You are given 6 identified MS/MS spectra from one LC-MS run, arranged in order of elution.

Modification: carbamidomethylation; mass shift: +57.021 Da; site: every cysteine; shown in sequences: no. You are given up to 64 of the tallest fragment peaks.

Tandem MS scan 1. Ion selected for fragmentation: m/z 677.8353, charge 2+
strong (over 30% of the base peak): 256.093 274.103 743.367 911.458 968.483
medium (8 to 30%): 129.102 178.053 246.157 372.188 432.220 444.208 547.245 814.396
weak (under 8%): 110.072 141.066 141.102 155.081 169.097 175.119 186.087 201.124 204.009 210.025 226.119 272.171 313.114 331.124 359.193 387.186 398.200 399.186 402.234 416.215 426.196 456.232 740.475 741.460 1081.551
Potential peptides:
1. GTDLGPAPVDGEAR | 99%
Annotation:
175.119: y1
246.157: y2
432.220: y4
547.245: y5
743.367: y7
372.188: y7^2+
814.396: y8
911.458: y9
456.232: y9^2+
968.483: y10
1081.551: y11
274.103: b3
387.186: b4
444.208: b5
399.186: y8-NH3^2+
141.066: b2-H2O
256.093: b3-H2O
426.196: b5-H2O
359.193: a4
416.215: a5
141.102: int PA-CO
155.081: int GP
169.097: int PA
226.119: int GPA

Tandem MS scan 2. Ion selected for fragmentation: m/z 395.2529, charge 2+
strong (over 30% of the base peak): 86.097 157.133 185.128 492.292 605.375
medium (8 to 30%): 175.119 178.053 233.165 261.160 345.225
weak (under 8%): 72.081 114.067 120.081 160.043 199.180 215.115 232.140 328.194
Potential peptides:
1. AILFLGR | 99%
Annotation:
175.119: y1
232.140: y2
345.225: y3
492.292: y4
605.375: y5
185.128: b2
215.115: y2-NH3
328.194: y3-NH3
157.133: a2
233.165: int LF-CO
261.160: int LF
86.097: imm L/I
120.081: imm F

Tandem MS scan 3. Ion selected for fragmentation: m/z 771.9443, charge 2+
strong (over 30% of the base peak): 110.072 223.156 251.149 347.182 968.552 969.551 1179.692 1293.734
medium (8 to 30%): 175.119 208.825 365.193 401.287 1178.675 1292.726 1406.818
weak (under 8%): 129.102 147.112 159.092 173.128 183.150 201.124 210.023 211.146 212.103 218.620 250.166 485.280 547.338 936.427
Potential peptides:
1. HLNPLPANLGDILR | 90%
Annotation:
175.119: y1
401.287: y3
968.552: y9
1178.675: y11
1292.726: y12
251.149: b2
365.193: b3
347.182: b3-H2O
223.156: a2
183.150: int PL-CO
211.146: int PL
212.103: int NP
110.072: imm H

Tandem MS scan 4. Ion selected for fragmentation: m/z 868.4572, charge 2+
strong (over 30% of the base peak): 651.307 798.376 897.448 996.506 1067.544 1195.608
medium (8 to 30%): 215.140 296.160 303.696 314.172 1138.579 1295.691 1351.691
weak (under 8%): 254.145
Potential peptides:
1. ELAAGVGAAVVFPEYSR | 99%
Annotation:
651.307: y5
798.376: y6
897.448: y7
996.506: y8
1067.544: y9
1138.579: y10
1195.608: y11
1351.691: y13
314.172: b3
296.160: b3-H2O
215.140: a2

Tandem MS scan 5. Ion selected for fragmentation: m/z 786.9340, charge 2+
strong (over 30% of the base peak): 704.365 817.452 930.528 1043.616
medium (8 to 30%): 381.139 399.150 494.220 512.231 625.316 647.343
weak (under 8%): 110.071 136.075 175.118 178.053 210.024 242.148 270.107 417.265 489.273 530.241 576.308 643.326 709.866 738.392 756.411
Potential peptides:
1. EGETLLLLGASGTVGR | 99%
Annotation:
175.118: y1
489.273: y5
576.308: y6
647.343: y7
704.365: y8
817.452: y9
930.528: y10
1043.616: y11
530.241: b5
643.326: b6
756.411: b7
399.150: b4-H2O
512.231: b5-H2O
625.316: b6-H2O
738.392: b7-H2O
242.148: int LGA

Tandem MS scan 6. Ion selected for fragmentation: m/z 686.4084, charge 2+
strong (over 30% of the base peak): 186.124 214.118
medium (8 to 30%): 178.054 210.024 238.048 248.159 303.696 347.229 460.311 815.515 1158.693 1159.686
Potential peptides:
1. NVTELLELLVTK | 90%
Annotation:
248.159: y2
347.229: y3
460.311: y4
815.515: y7
1158.693: y10
214.118: b2
186.124: a2

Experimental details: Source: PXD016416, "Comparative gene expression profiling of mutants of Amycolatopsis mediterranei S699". The sample is from Amycolatopsis mediterranei S699. The sample: material: cells. Cleaved with trypsin. Data acquired on Q Exactive.